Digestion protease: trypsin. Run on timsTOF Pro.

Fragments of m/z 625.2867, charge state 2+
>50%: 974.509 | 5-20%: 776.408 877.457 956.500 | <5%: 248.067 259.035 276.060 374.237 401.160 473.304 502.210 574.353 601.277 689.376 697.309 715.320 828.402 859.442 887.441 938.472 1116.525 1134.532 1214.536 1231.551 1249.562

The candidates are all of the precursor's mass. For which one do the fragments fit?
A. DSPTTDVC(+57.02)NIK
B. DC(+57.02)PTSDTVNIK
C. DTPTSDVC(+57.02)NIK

DC(+57.02)PTSDTVNIK, choice B. For the b and y ions, the match counts are 4 for A, 9 for B and 3 for C.

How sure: secure, 99%
Peak identities: 248.067 a2; 276.060 b2; 374.237 y3; 401.160 internal PTSD; 473.304 y4; 502.210 internal PTSDT; 574.353 y5; 601.277 internal PTSDTV; 689.376 y6; 776.408 y7; 859.442 y8-H2O; 877.457 y8; 956.500 y9-H2O; 974.509 y9; 1116.525 y10-H2O; 1134.532 y10; 1249.562 precursor